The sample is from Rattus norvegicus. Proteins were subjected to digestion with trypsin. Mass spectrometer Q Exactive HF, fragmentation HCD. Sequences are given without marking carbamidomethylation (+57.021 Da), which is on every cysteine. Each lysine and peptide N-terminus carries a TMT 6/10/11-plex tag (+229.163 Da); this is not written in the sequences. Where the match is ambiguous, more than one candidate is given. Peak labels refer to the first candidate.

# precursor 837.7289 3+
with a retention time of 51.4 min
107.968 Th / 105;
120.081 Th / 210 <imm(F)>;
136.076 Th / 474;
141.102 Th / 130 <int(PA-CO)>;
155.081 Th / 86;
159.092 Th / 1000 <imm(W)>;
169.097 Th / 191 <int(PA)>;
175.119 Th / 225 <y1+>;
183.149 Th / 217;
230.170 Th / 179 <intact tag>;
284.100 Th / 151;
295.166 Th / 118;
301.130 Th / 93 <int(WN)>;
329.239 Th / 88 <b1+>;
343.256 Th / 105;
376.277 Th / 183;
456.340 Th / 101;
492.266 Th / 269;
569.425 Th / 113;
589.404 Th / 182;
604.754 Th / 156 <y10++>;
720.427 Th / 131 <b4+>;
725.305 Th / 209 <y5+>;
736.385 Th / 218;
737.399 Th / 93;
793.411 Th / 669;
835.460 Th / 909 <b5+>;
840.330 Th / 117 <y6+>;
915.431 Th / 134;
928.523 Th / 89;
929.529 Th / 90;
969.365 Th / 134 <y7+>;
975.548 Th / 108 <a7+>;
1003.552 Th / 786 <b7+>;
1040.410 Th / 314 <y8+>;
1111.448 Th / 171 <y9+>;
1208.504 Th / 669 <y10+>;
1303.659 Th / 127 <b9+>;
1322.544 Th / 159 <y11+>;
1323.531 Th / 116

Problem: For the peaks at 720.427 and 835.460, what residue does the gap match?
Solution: The step is 115.033; aspartate (D) has residue mass 115.027 and matches it.

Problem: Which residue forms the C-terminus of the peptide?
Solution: That is arginine (R).

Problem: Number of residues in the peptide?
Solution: The peptide has 19 residues.

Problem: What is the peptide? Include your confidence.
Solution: VFLMDPAWNPAAEDQCFDR, probability 0.99

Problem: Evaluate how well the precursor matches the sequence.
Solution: Referenced to the computed m/z of 837.7260, the error is +3.5 ppm.

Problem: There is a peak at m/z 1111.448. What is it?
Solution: m/z 1111.448 corresponds to y9+, i.e. the last 9 residues (AAEDQCFDR), charge 1+.

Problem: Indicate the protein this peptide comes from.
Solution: Helicase-like transcription factor (Hltf, A0A8I6AF43), residues 936 to 954.